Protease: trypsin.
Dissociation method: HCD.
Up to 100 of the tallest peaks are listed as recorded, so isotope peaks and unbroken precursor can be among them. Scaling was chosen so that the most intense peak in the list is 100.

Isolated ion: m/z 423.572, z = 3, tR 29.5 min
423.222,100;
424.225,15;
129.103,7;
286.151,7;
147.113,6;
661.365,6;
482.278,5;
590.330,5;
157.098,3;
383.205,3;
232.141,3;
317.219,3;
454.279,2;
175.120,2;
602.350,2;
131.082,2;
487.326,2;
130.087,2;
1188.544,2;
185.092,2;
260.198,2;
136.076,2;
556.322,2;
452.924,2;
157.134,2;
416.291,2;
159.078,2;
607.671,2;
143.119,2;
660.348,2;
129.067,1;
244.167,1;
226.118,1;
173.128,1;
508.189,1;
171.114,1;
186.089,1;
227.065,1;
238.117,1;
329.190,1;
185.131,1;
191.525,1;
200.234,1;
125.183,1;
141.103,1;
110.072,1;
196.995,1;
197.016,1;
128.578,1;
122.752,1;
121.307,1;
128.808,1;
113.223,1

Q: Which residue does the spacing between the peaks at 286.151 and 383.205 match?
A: Taking the difference yields 97.054, in agreement with proline (P), residue mass 97.053.

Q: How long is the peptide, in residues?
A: It has 12 residues.

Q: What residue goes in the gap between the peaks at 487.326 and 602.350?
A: A difference of 115.024 is observed; it matches aspartate (D), residue mass 115.027.

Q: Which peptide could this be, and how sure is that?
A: REPVGQDAVGLK (confidence 99%)

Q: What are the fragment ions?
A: y_1-H2O 129.103, y_1-NH3 130.087, y_1 147.113, y_5^2+ 244.167, y_2 260.198, b_2 286.151, y_3 317.219, b_3 383.205, y_4 416.291, a_4 454.279, b_4 482.278, y_5 487.326, y_6 602.350

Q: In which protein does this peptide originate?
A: Neurogenic locus notch homolog protein 2 (NOTCH2, Q04721), residues 1727 to 1738.

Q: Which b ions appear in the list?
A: b2, b3 and b4.

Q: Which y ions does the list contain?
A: y1, y2, y3, y4, y5 and y6.

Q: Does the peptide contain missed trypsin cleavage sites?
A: The enzyme failed to cut after R1, giving a count of 1.